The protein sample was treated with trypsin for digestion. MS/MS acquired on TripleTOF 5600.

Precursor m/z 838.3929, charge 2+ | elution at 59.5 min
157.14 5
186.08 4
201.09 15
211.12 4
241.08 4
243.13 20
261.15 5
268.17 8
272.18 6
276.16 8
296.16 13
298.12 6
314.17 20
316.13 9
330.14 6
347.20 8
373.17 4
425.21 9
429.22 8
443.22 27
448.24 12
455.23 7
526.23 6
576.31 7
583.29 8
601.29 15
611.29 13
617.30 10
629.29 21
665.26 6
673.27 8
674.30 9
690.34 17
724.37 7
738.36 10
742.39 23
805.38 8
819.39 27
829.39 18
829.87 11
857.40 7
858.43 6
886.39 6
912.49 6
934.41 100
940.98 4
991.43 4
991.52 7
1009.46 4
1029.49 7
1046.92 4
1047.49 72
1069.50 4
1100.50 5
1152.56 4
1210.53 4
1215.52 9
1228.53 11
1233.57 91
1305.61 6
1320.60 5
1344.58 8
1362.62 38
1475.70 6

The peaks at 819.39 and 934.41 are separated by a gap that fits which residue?
The peaks are 115.02 apart, matching aspartate (D) with residue mass 115.03.

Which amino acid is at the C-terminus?
That is lysine (K).

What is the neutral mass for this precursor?
It comes to 1674.771 Da, via (m/z − 1.00728) × 2.

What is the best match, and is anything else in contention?
* EALEWLDENQTAEK 99%

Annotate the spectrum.
- b2, 201.09
- internal LE, 243.13
- y2, 276.16
- b3-18, 296.16
- b3, 314.17
- y3, 347.20
- b4-18, 425.21
- internal LEW, 429.22
- y4, 448.24
- b5-18, 611.29
- y10^2+, 617.30
- b5, 629.29
- y6, 690.34
- b6-18, 724.37
- y12^2+, 738.36
- b6, 742.39
- y7, 819.39
- precursor-18^2+, 829.39
- precursor-17^2+, 829.87
- b7, 857.40
- y8, 934.41
- y9-18, 1029.49
- y9, 1047.49
- b9, 1100.50
- b10-18, 1210.53
- b10, 1228.53
- y10, 1233.57
- y11, 1362.62
- y12, 1475.70